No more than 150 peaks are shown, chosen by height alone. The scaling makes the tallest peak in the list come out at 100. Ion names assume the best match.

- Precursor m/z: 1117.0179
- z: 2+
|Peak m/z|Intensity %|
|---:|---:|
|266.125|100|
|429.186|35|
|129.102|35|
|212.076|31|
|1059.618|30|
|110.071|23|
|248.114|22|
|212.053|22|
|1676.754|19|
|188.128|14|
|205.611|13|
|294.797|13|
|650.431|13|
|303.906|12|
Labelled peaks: y13 = 1676.754, b3 = 266.125, b4 = 429.186, y1-H2O = 129.102, b3-H2O = 248.114, immonium H = 110.071
Assignment: GAHYKPDYPERNDDEWLK
Estimated probability: 60%
Precursor neutral mass: 2232.021 Da

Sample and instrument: The sample under study is from Bacillus subtilis subsp. subtilis str. 168. Experimental condition: strain: 168. Digested with trypsin. Acquisition instrument: Q Exactive.